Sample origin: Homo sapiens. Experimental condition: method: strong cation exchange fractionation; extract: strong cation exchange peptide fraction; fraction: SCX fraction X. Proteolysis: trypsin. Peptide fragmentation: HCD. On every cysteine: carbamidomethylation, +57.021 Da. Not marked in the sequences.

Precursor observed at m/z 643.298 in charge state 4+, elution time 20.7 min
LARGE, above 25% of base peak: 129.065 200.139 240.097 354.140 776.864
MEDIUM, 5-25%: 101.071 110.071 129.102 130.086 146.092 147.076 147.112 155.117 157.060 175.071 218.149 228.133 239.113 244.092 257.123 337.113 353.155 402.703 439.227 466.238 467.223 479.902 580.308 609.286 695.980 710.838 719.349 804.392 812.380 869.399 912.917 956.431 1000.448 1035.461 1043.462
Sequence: QQNLSSSSNADQRPHDSHSFQAK via the M+1 peak 0.90
Calculated monoisotopic mass: 2568.1702 Da | Share of listed intensity explained: 84% | Bond coverage: 12 of 22 | Source protein: SWI/SNF-related matrix-associated actin-dependent regulator of chromatin subfamily A-like protein 1 (SMARCAL1, Q9NZC9) | Protein positions: 73-95 | Species: Homo sapiens
Ion assignments: 354.140 b3-NH3, 240.097 b2-NH3, 200.139 y2-H2O, 776.864 y13^2, 175.071 int. SS, 956.431 y17^2, 110.071 Imm-H, 1043.462 y19^2, 239.113 b2-H2O, 912.917 y16^2, 695.980 y19^3, 719.349 y12^2, 129.102 y1-H2O, 228.133 int. NL, 869.399 y15^2, 218.149 y2, 812.380 y14^2, 467.223 b4-NH3, 147.076 int. SS-CO, 402.703 y7^2, 804.392 y7, 479.902 y12^3, 147.112 y1, 580.308 y5, 353.155 b3-H2O, 257.123 b2, 466.238 b4-H2O, 130.086 y1-NH3, 710.838 y12-NH3^2, 244.092 int. DQ, 157.060 int. SS-H2O, 101.071 a1